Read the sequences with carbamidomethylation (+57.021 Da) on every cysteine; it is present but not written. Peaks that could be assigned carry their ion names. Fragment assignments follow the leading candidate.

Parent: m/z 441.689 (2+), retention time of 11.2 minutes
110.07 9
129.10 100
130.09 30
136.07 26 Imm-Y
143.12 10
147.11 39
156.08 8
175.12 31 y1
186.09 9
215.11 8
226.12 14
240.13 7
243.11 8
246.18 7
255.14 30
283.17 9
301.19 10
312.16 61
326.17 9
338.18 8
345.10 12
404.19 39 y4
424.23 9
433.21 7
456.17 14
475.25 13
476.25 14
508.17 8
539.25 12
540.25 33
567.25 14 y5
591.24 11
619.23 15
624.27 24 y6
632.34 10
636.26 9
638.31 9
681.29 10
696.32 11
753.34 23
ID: GGGSGYGGDR
Assignment confidence: 90%
Calculated mass: 881.3628 Da
Backbone bonds with an ion: 4 of 9
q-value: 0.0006
From protein: TATA-binding protein-associated factor 2N (TAF15, Q92804)
Neutral mass: 881.363 Da
Residues whose order the peaks leave open: G1-S4, G7-D9

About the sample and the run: organism=Homo sapiens. The sample: strain: HEK293T; material: cells; genotype: control vector; treatment: control (empty vector); extract: anti-Flag immunoprecipitation. Enzymatic digestion was performed using trypsin. For these measurements the instrument was Orbitrap Fusion Lumos and fragmentation was done by HCD.